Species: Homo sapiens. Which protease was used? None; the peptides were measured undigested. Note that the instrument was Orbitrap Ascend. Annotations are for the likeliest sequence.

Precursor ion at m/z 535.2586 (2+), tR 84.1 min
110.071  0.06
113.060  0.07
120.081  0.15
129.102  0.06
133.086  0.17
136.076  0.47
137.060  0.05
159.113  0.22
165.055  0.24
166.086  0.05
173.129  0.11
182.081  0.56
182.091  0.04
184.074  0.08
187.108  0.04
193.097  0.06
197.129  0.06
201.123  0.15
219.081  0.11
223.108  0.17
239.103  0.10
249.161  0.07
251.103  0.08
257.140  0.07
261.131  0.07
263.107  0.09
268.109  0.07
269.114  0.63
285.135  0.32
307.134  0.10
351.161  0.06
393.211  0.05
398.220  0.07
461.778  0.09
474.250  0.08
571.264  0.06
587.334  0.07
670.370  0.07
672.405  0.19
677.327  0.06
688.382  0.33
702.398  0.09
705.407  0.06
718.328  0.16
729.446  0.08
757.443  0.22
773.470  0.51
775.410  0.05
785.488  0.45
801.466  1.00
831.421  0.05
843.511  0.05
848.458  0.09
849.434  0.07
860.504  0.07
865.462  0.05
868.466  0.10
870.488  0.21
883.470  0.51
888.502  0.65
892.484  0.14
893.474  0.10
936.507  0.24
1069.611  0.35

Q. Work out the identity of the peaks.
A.
- 110.071: imm(H)
- 120.081: imm(F)
- 136.076: imm(Y)
- 182.081: y1
- 239.103: y2
- 257.140: a2
- 285.135: b2
- 571.264: b5
- 718.328: b6
- 831.421: b7

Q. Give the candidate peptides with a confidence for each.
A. HFASQFLGY
Confidence: 98%
Alternatives: none in contention

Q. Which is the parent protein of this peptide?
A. Ubiquitin carboxyl-terminal hydrolase 11 (USP11, P51784), residues 388 to 396.

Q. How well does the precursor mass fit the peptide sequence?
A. Expected m/z 535.2587; deviation -0.2 ppm.